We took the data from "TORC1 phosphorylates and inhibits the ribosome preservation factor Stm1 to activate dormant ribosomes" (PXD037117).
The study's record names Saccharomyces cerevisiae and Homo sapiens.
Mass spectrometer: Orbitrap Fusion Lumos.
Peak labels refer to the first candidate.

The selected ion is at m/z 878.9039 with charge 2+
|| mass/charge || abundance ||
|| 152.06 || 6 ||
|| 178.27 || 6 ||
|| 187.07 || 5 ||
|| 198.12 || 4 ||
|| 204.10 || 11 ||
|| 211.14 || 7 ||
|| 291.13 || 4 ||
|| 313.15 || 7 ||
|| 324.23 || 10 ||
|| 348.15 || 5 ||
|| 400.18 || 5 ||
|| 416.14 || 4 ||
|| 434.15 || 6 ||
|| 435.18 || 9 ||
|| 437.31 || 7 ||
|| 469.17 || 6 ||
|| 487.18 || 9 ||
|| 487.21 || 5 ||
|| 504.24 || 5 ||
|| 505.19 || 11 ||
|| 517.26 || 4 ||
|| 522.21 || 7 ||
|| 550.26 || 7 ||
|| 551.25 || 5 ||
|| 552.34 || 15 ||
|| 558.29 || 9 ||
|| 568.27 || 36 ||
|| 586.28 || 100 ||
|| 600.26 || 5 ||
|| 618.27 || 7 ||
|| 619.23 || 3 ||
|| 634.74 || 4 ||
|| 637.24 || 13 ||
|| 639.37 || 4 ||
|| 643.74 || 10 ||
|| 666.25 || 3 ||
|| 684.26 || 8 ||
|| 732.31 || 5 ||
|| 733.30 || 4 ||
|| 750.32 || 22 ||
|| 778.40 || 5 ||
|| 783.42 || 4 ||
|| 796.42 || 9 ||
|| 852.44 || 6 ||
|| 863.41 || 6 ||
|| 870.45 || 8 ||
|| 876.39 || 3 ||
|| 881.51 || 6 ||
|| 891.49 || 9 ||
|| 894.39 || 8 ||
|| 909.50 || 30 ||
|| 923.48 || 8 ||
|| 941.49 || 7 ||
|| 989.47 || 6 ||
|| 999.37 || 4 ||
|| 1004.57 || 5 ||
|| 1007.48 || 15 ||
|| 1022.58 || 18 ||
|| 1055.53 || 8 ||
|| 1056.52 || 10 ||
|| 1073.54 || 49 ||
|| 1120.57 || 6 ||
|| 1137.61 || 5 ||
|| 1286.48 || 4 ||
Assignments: {"204.10": "y2 +AN", "291.13": "y3 +S", "348.15": "y4 +G", "435.18": "y5 +S", "522.21": "y6 +S", "637.24": "y7 +D", "750.32": "y8 +I", "863.41": "y9 +I", "1073.54": "y11 +PL", "684.26": "b6", "894.39": "b8 +PL", "1007.48": "b9 +I", "504.24": "b9++", "1120.57": "b10 +I", "187.07": "y2-NH3", "505.19": "y6-NH3", "619.23": "y7-H2O", "732.31": "y8-H2O", "733.30": "y8-NH3", "1055.53": "y11-H2O", "1056.52": "y11-NH3", "198.12": "b2-H2O", "313.15": "b3-H2O", "400.18": "b4-H3PO4", "487.21": "b5-H3PO4", "586.28": "b6-H3PO4", "666.25": "b6-H2O", "796.42": "b8-H3PO4", "876.39": "b8-H2O", "909.50": "b9-H3PO4", "989.47": "b9-H2O", "1022.58": "b10-H3PO4", "1137.61": "b11-H3PO4", "211.14": "internal PL", "324.23": "internal PLI", "437.31": "internal PLII", "552.34": "internal PLIID", "639.37": "internal PLIIDS"}
Top hit: SKDS(+79.97)SVPLIIDSSGSAN
Confidence: possible
Close rivals: S(+79.97)KDSSVPLIIDSSGSAN (unlikely); SKDSS(+79.97)VPLIIDSSGSAN (unlikely)
Too few site-determining ions to place the modification firmly.